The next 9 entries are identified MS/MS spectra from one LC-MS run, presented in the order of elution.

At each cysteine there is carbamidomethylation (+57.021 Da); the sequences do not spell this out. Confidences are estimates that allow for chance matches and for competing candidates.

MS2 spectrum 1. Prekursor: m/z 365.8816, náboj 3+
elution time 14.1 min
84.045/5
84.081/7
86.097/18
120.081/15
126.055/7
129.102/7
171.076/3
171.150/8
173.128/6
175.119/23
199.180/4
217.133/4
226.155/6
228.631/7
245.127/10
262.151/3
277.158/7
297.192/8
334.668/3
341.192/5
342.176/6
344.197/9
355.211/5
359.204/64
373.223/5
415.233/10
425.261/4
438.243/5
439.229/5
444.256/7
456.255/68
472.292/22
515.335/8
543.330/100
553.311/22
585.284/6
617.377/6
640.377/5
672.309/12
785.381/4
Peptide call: KPFVAPPPSR - high, 99%
Chemical formula: C52H82N14O12
Intensity explained: 79%
Species: Sordaria macrospora
Explained peaks:
84.045/5 ?
84.081/7 Imm-K-NH3
86.097/18 ?
120.081/15 Imm-F
126.055/7 ?
129.102/7 ?
171.076/3 ?
171.150/8 ?
173.128/6 ?
175.119/23 y1+
199.180/4 ?
217.133/4 ?
226.155/6 b2+
228.631/7 y4++
245.127/10 y2-NH3+
262.151/3 y2+
277.158/7 y5++
297.192/8 ?
334.668/3 ?
341.192/5 y3-H2O+
342.176/6 y3-NH3+
344.197/9 int(PFV)
355.211/5 b3-H2O+
359.204/64 y3+
373.223/5 b3+
415.233/10 int(PFVA)
425.261/4 ?
438.243/5 y4-H2O+
439.229/5 y4-NH3+
444.256/7 ?
456.255/68 y4+
472.292/22 b4+
515.335/8 a5+
543.330/100 b5+
553.311/22 y5+
585.284/6 ?
617.377/6 ?
640.377/5 b6+
672.309/12 ?
785.381/4 ?

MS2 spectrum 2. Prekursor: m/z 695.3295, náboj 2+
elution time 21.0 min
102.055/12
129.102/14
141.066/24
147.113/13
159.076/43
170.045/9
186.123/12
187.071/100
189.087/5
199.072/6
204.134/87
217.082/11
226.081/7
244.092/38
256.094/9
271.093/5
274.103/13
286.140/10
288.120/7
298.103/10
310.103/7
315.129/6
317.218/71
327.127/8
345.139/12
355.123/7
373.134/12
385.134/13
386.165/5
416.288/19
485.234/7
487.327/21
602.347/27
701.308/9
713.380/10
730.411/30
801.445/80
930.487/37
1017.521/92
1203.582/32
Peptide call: GEGESEAQDAVIGK - high, 99%
Chemical formula: C56H92N16O25
Intensity explained: 90%
Species: Sordaria macrospora
Explained peaks:
102.055/12 Imm-E
129.102/14 y1-H2O+
141.066/24 ?
147.113/13 y1+
159.076/43 a2+
170.045/9 ?
186.123/12 y2-H2O+
187.071/100 b2+
189.087/5 int(ES-CO)
199.072/6 int(ES-H2O)
204.134/87 y2+
217.082/11 int(ES)
226.081/7 b3-H2O+
244.092/38 b3+
256.094/9 int(GES-H2O)
271.093/5 ?
274.103/13 int(GES)
286.140/10 int(DAV)
288.120/7 int(SEA)
298.103/10 ?
310.103/7 ?
315.129/6 int(AQD)
317.218/71 y3+
327.127/8 ?
345.139/12 a4+
355.123/7 b4-H2O+
373.134/12 b4+
385.134/13 ?
386.165/5 int(AQDA)
416.288/19 y4+
485.234/7 ?
487.327/21 y5+
602.347/27 y6+
701.308/9 ?
713.380/10 y7-NH3+
730.411/30 y7+
801.445/80 y8+
930.487/37 y9+
1017.521/92 y10+
1203.582/32 y12+

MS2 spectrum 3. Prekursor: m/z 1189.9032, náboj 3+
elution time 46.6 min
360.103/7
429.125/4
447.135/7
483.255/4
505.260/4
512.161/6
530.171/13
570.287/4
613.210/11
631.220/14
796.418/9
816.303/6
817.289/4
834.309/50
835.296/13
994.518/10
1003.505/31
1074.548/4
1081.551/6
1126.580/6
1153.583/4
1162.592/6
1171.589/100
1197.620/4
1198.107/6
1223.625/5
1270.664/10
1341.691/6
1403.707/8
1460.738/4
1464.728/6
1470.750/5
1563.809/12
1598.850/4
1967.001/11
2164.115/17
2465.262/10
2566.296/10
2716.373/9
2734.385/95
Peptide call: [Acetyl]-SDDSTTNAPATAAASPTPAAEKEAVPAPATTQAGETK - fairly high, 90%
Chemical formula: C148H239N41O61
Intensity explained: 78%
Species: Sordaria macrospora
Explained peaks:
360.103/7 b3+
429.125/4 b4-H2O+
447.135/7 b4+
483.255/4 int(PATAAA)
505.260/4 y5+
512.161/6 ?
530.171/13 b5-H2O+
570.287/4 int(PATTQA)
613.210/11 ?
631.220/14 b6-H2O+
796.418/9 ?
816.303/6 b8-H2O+
817.289/4 b8-NH3+
834.309/50 b8+
835.296/13 ?
994.518/10 ?
1003.505/31 y10+
1074.548/4 y11+
1081.551/6 ?
1126.580/6 y23++
1153.583/4 y12-H2O+
1162.592/6 ?
1171.589/100 y12+
1197.620/4 y25++
1198.107/6 ?
1223.625/5 ?
1270.664/10 y13+
1341.691/6 y14+
1403.707/8 ?
1460.738/4 ?
1464.728/6 ?
1470.750/5 y15+
1563.809/12 ?
1598.850/4 y16+
1967.001/11 y20+
2164.115/17 ?
2465.262/10 y26+
2566.296/10 y27+
2716.373/9 y29-H2O+
2734.385/95 y29+

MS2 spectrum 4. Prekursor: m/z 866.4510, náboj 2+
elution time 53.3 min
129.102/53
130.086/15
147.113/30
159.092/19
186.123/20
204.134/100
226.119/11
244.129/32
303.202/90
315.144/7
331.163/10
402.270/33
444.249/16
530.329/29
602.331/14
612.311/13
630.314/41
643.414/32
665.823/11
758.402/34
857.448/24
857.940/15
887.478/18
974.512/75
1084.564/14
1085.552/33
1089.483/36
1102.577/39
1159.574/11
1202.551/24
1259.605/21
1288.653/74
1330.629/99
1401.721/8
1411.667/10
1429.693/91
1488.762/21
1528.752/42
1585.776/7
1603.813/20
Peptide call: KDSLWQSEDLGAVVGK - high, 99%
Chemical formula: C76H122N20O26
Intensity explained: 97%
Species: Sordaria macrospora
Explained peaks:
129.102/53 y1-H2O+
130.086/15 y1-NH3+
147.113/30 y1+
159.092/19 Imm-W
186.123/20 y2-H2O+
204.134/100 y2+
226.119/11 b2-H2O+
244.129/32 b2+
303.202/90 y3+
315.144/7 int(WQ)
331.163/10 b3+
402.270/33 y4+
444.249/16 b4+
530.329/29 y6+
602.331/14 a5+
612.311/13 b5-H2O+
630.314/41 b5+
643.414/32 y7+
665.823/11 b12++
758.402/34 ?
857.448/24 precursor-H2O++
857.940/15 precursor-NH3++
887.478/18 y9+
974.512/75 y10+
1084.564/14 y11-H2O+
1085.552/33 y11-NH3+
1089.483/36 b9+
1102.577/39 y11+
1159.574/11 ?
1202.551/24 b10+
1259.605/21 b11+
1288.653/74 y12+
1330.629/99 b12+
1401.721/8 y13+
1411.667/10 b13-H2O+
1429.693/91 b13+
1488.762/21 y14+
1528.752/42 b14+
1585.776/7 b15+
1603.813/20 y15+

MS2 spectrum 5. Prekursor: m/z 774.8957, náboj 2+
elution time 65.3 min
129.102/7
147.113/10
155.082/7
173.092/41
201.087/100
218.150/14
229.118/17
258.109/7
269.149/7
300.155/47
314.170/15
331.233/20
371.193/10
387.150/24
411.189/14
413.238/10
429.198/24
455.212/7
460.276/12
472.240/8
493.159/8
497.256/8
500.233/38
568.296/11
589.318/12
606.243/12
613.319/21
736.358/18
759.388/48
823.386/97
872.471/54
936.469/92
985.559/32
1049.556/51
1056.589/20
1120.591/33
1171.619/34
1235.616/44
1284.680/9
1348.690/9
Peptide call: AEIDALLSM[Oxidation]EELAK - high, 99%
Chemical formula: C66H113N15O25S
Intensity explained: 90%
Species: Sordaria macrospora
Explained peaks:
129.102/7 y1-H2O+
147.113/10 y1+
155.082/7 ?
173.092/41 a2+
201.087/100 b2+
218.150/14 y2+
229.118/17 int(ID)
258.109/7 ?
269.149/7 ?
300.155/47 int(IDA)
314.170/15 b3+
331.233/20 y3+
371.193/10 ?
387.150/24 ?
411.189/14 b4-H2O+
413.238/10 int(IDAL)
429.198/24 b4+
455.212/7 ?
460.276/12 y4+
472.240/8 a5+
493.159/8 int(SM[Oxidation]EE)
497.256/8 ?
500.233/38 b5+
568.296/11 ?
589.318/12 y5+
606.243/12 ?
613.319/21 b6+
736.358/18 y6+
759.388/48 y7-CH4SO+
823.386/97 y7+
872.471/54 y8-CH4SO+
936.469/92 y8+
985.559/32 y9-CH4SO+
1049.556/51 y9+
1056.589/20 y10-CH4SO+
1120.591/33 y10+
1171.619/34 y11-CH4SO+
1235.616/44 y11+
1284.680/9 ?
1348.690/9 y12+

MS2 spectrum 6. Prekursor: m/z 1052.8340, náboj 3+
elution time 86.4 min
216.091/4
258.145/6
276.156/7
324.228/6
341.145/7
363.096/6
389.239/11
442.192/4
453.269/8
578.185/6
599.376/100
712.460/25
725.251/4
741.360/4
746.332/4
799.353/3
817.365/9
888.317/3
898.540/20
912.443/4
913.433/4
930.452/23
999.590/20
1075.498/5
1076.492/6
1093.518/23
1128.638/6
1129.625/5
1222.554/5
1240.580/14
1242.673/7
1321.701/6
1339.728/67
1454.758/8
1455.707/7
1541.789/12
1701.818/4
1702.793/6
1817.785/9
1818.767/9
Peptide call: DKQTGSEALYFSQCSDPNETWLPLLEK - high, 99%
Chemical formula: C139H210N34O48S
Intensity explained: 90%
Species: Sordaria macrospora
Explained peaks:
216.091/4 ?
258.145/6 y2-H2O+
276.156/7 y2+
324.228/6 int(LPL)
341.145/7 int(PNE)
363.096/6 int(CSD)
389.239/11 y3+
442.192/4 int(PNET)
453.269/8 int(PLLE)
578.185/6 ?
599.376/100 y5+
712.460/25 y6+
725.251/4 ?
741.360/4 int(PNETWL)
746.332/4 b7+
799.353/3 b8-H2O+
817.365/9 b8+
888.317/3 ?
898.540/20 y7+
912.443/4 b9-H2O+
913.433/4 b9-NH3+
930.452/23 b9+
999.590/20 y8+
1075.498/5 b10-H2O+
1076.492/6 b10-NH3+
1093.518/23 b10+
1128.638/6 y9+
1129.625/5 ?
1222.554/5 ?
1240.580/14 b11+
1242.673/7 y10+
1321.701/6 y11-H2O+
1339.728/67 y11+
1454.758/8 y12+
1455.707/7 ?
1541.789/12 y13+
1701.818/4 y14+
1702.793/6 ?
1817.785/9 b16+
1818.767/9 ?

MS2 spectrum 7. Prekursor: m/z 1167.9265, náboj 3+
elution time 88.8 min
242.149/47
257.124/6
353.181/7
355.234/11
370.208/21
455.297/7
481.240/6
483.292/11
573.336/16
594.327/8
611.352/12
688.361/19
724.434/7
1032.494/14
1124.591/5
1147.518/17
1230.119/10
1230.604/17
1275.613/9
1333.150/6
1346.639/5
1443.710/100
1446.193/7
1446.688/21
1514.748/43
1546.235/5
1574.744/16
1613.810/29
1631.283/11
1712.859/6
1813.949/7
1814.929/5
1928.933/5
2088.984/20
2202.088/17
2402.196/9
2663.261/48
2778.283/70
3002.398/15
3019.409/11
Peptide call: IQLGAQIDGFGSIICDTVVAPAKDQTDDVIEGR - high, 99%
Chemical formula: C150H245N41O53S
Intensity explained: 89%
Species: Sordaria macrospora
Explained peaks:
242.149/47 b2+
257.124/6 int(GAQ)
353.181/7 ?
355.234/11 b3+
370.208/21 int(QLGA)
455.297/7 a5+
481.240/6 ?
483.292/11 b5+
573.336/16 y5+
594.327/8 b6-NH3+
611.352/12 b6+
688.361/19 y6+
724.434/7 b7+
1032.494/14 y9+
1124.591/5 ?
1147.518/17 y10+
1230.119/10 y23++
1230.604/17 ?
1275.613/9 y11+
1333.150/6 ?
1346.639/5 y12+
1443.710/100 y13+
1446.193/7 y27++
1446.688/21 y27++ iso1
1514.748/43 y14+
1546.235/5 ?
1574.744/16 ?
1613.810/29 y15+
1631.283/11 ?
1712.859/6 y16+
1813.949/7 y17+
1814.929/5 ?
1928.933/5 y18+
2088.984/20 y19+
2202.088/17 y20+
2402.196/9 y22+
2663.261/48 y25+
2778.283/70 y26+
3002.398/15 y28-NH3+
3019.409/11 y28+

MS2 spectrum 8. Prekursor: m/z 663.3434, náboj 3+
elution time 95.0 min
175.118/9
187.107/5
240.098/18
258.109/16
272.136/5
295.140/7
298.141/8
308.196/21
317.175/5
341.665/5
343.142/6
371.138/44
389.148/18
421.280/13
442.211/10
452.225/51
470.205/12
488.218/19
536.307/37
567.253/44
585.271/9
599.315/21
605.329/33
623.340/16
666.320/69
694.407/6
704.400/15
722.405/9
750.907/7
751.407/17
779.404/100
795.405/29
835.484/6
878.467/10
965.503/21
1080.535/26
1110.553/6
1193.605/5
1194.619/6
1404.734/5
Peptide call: EQMVPPLLDSVLVDYNR - high, 99%
Chemical formula: C88H142N22O28S
Intensity explained: 80%
Species: Sordaria macrospora
Explained peaks:
175.118/9 y1+
187.107/5 int(SV)
240.098/18 b2-H2O+
258.109/16 b2+
272.136/5 y2-NH3+
295.140/7 ?
298.141/8 ?
308.196/21 int(PPL)
317.175/5 ?
341.665/5 ?
343.142/6 ?
371.138/44 b3-H2O+
389.148/18 b3+
421.280/13 int(PPLL)
442.211/10 ?
452.225/51 y3+
470.205/12 b4-H2O+
488.218/19 b4+
536.307/37 int(PPLLD)
567.253/44 y4+
585.271/9 b5+
599.315/21 ?
605.329/33 ?
623.340/16 int(PPLLDS)
666.320/69 y5+
694.407/6 ?
704.400/15 ?
722.405/9 ?
750.907/7 y13++
751.407/17 ?
779.404/100 y6+
795.405/29 b7+
835.484/6 ?
878.467/10 y7+
965.503/21 y8+
1080.535/26 y9+
1110.553/6 b10+
1193.605/5 y10+
1194.619/6 ?
1404.734/5 b13-NH3+

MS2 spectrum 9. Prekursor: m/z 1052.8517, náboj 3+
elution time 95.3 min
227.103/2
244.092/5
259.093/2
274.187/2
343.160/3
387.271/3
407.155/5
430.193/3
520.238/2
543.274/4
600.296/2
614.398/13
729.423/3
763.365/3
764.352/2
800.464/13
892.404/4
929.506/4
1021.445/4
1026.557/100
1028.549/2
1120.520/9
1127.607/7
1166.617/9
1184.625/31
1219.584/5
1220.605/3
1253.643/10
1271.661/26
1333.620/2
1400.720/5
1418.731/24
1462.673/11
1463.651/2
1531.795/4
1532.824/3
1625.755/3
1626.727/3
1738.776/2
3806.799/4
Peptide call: DGKELGYEEVVNEYLFSGTPEADNLLVR - high, 99%
Chemical formula: C140H214N34O49
Intensity explained: 93%
Species: Sordaria macrospora
Explained peaks:
227.103/2 int(PE)
244.092/5 int(NE)
259.093/2 int(EE)
274.187/2 y2+
343.160/3 int(VNE)
387.271/3 y3+
407.155/5 int(NEY)
430.193/3 b4+
520.238/2 int(NEYL)
543.274/4 b5+
600.296/2 b6+
614.398/13 y5+
729.423/3 y6+
763.365/3 b7+
764.352/2 ?
800.464/13 y7+
892.404/4 b8+
929.506/4 y8+
1021.445/4 b9+
1026.557/100 y9+
1028.549/2 ?
1120.520/9 b10+
1127.607/7 y10+
1166.617/9 y11-H2O+
1184.625/31 y11+
1219.584/5 b11+
1220.605/3 ?
1253.643/10 y12-H2O+
1271.661/26 y12+
1333.620/2 b12+
1400.720/5 y13-H2O+
1418.731/24 y13+
1462.673/11 b13+
1463.651/2 ?
1531.795/4 y14+
1532.824/3 ?
1625.755/3 ?
1626.727/3 ?
1738.776/2 ?
3806.799/4 ?

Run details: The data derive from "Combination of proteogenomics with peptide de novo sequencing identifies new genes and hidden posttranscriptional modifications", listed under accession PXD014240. The sample was sourced from Sordaria macrospora. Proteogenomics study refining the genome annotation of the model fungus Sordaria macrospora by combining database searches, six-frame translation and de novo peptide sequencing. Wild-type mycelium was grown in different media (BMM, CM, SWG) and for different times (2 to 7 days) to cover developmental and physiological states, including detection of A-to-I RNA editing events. Recorded for this sample: strain: R19027 (wild type); genotype: wild type; genome: PRJNA391581; material: mycelium; time: 7 days; medium: BMM liquid medium; method: trypsin digestion, pH 8. The proteins had been digested by trypsin.